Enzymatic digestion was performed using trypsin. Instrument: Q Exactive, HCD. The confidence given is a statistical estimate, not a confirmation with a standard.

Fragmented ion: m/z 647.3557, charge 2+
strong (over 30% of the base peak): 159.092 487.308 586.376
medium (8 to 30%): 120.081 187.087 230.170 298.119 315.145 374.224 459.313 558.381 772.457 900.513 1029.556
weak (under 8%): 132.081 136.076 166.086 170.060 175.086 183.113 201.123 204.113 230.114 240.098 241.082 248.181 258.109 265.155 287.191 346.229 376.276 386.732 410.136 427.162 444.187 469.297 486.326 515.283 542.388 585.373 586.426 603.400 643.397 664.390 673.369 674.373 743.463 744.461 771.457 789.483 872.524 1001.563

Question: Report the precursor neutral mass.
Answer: 1292.697 Da, i.e. (m/z − 1.00728) × 2.

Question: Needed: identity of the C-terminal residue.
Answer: Phenylalanine, written F.

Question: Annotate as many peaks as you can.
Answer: b4 = 586.376; b3 = 487.308; W immonium = 159.092; b5 = 772.457; b2 = 374.224; a3 = 459.313; b6 = 900.513; a4 = 558.381; F immonium = 120.081; WQ internal = 315.145; b7 = 1029.556; tag ion = 230.170; a5 = 744.461; QE internal = 258.109; y1 = 166.086; SI internal = 201.123; b1 = 287.191; a2 = 346.229; SI-18 internal = 183.113; QE-18 internal = 240.098; WQE internal = 444.187; QE-28 internal = 230.114; y2 = 265.155; a6 = 872.524; b3-18 = 469.297; a7 = 1001.563

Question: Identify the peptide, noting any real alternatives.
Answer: [+229.1629]-GSIVWQEVF [0.99]

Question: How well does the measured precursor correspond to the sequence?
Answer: Calculated m/z 647.3557 implies an error of +0.1 ppm.

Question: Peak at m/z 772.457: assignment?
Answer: m/z: 772.457 | Ion: b5 | Description: the first 5 residues (GSIVW), charge 1+